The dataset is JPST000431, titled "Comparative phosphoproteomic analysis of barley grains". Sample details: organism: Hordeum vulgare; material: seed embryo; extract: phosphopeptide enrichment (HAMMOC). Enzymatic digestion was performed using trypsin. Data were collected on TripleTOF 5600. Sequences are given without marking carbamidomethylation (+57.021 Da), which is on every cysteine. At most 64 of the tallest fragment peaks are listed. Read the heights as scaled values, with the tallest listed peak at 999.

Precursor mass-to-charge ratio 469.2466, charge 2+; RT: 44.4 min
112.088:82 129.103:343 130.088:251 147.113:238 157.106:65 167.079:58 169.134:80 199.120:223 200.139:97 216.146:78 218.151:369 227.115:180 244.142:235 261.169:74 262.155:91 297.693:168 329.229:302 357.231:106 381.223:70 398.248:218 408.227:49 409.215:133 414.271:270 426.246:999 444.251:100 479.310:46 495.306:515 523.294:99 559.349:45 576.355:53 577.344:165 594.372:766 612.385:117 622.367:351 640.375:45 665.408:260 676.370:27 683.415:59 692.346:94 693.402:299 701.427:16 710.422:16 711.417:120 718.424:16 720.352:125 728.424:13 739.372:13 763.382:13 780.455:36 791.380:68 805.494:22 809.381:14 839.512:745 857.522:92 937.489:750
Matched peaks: 426.246 b4-H3PO4 | 937.489 prec | 218.151 y2 | 622.367 b6-H3PO4 | 129.103 y1-H2O | 329.229 a3 | 693.402 b7-H3PO4 | 414.271 y4 | 130.088 y1-NH3 | 147.113 y1 | 244.142 b2 | 227.115 b2-NH3 | 720.352 b6 | 357.231 b3 | 523.294 b5-H3PO4 | 200.139 y2-H2O | 262.155 b5-H3PO4++ | 112.088 immonium R-NH3 | 216.146 a2 | 791.380 b7 | 683.415 y7-H3PO4 | 763.382 y7-H2O
Possible sequences:
1) RSIS(ph)PVAK | very high
Modified residues: phosphorylation on S4
Mass error: -0.8 ppm
Explained intensity: 55%
Backbone bonds with an ion: 5 of 7
Measured neutral mass: 936.479 Da
Stretches of unproven order: R1-S2, P5-V6